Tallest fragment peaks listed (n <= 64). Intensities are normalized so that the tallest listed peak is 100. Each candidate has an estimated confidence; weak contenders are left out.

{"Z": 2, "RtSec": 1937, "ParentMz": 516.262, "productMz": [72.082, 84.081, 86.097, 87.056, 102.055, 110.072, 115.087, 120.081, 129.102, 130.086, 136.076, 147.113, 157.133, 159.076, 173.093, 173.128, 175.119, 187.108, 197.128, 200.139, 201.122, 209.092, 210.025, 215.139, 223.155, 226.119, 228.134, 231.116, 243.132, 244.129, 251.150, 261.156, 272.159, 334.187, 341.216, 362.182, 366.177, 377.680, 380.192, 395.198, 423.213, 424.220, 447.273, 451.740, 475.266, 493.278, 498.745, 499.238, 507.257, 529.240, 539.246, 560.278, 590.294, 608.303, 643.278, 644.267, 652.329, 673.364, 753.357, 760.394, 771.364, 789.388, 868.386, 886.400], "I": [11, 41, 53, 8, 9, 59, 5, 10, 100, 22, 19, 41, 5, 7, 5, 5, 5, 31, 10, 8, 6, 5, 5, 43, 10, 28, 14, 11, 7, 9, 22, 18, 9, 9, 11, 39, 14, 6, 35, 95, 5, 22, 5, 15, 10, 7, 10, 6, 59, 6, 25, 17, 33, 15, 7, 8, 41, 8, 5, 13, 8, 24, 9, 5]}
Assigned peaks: y1 +K (147.113), y2 +N (261.156), y3 +Y (424.220), y4 +D (539.246), y5 +L (652.329), y6 +H (789.388), y6^2 (395.198), y7^2 +L (451.740), b2 +EL (243.132), b3 +H (380.192), b4 +L (493.278), b5 +D (608.303), b6 +Y (771.364), y1-18 (129.102), y1-17 (130.086), y2-17 (244.129), b3-18 (362.182), b4-18 (475.266), b5-18 (590.294), b6-18 (753.357), b7-17 (868.386), a1 (102.055), a2 (215.139), parent-18^2 (507.257), int. LH-28 (223.155), int. LH (251.150), int. HLD (366.177), int. HLDY (529.240), imm K-17 (84.081), imm L/I (86.097), imm N (87.056), imm H (110.072), imm Y (136.076)
Shortlist:
1. ELHLDYNK, very strong
Modified residues: none
Cleavages seen: 7 of 7
Protein match: Asporin (ASPN, Q9BXN1)
Residues the ladder does not order: none

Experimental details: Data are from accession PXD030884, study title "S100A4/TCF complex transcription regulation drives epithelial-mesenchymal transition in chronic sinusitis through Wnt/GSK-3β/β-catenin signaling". organism=Homo sapiens. Label-free proteomic comparison of nasal mucosal tissue from patients with chronic rhinosinusitis and matched non-CRS control subjects, to find differentially expressed proteins linked to epithelial-mesenchymal transition. Only one CRS patient run is present in this deposit. Enzyme used for proteolysis: trypsin. Measured on Q Exactive HF (HCD).